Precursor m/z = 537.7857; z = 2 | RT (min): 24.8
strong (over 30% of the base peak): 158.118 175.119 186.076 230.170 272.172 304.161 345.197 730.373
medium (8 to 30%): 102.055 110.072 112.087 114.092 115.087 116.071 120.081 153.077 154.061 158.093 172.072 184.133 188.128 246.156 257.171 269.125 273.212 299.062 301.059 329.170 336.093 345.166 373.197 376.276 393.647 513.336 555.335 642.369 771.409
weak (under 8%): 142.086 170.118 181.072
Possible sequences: {"[TMT6plex]-DPLSEER": "very strong, 98%"}
Chemical formula: C42[13C]4H76N11[15N]O17
Precursor error: +1.2 ppm
Intensity explained: 36%
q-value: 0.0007
From protein: Inositol hexakisphosphate and diphosphoinositol-pentakisphosphate kinase 1 (Ppip5k1, A2ARP1)
Position in protein: 892-898
Observed mass: 1073.557 Da
Residues the ladder does not order: P2-L3
Ions assigned: 175.119 y1, 304.161 y2, 730.373 y6, 345.197 b1, 555.335 b3, 642.369 b4, 771.409 b5, 158.093 y1-NH3, 102.055 immonium E, 112.087 immonium R-NH3, 230.170 tag ion

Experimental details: The biological material was derived from Mus musculus. Sample details: strain: C57BL/6 background; material: tibialis anterior muscle; health: mixed: healthy and Duchenne muscular dystrophy models; time: 80 weeks of age; multiplexed genotypes: wild type, mdx, mdx52 (3 mice each); fraction: IEF fraction 19. The protease used was trypsin. Fragmentation was carried out by HCD, with Q Exactive as the instrument.